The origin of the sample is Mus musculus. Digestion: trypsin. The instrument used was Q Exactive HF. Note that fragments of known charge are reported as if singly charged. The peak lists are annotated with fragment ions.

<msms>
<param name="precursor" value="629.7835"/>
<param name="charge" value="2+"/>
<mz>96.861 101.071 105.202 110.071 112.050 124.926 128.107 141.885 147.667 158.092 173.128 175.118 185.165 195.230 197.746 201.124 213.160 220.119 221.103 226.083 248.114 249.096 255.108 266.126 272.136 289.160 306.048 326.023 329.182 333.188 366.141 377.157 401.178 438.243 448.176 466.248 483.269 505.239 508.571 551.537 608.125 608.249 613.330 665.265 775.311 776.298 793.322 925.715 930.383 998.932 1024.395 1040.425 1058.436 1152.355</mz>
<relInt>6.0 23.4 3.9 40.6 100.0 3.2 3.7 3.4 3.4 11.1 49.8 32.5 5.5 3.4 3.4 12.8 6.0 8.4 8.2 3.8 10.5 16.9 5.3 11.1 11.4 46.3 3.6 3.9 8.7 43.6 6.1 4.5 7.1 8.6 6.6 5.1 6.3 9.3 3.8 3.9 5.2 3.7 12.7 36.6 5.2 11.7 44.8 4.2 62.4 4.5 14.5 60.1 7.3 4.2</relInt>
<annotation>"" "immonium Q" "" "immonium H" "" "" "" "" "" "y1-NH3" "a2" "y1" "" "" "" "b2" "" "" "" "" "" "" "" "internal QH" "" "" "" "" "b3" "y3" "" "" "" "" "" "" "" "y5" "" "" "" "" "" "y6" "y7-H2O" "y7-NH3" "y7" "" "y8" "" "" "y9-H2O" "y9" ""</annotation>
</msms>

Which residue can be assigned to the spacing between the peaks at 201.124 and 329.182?
The gap equals 128.058 and corresponds to glutamine (Q), which has a residue mass of 128.059.

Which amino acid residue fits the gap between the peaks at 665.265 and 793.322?
A gap of 128.057 fits glutamine (Q), residue mass 128.059.

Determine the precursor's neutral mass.
Applying (m/z − 1.00728) × 2 yields 1257.552 Da.

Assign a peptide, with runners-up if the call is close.
- SIQHQC[+57.0215]GDSAR: high

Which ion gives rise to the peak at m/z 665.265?
Ion y6 is the peak at m/z 665.265: the last 6 residues (CGDSAR), charge 1+.

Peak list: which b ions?
b2 and b3.

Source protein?
Centrosomal protein of 72 kDa (Cep72, Q9D3R3), residues 239 to 249.

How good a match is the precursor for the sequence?
Error in ppm: +0.3 (calculated m/z 629.7833).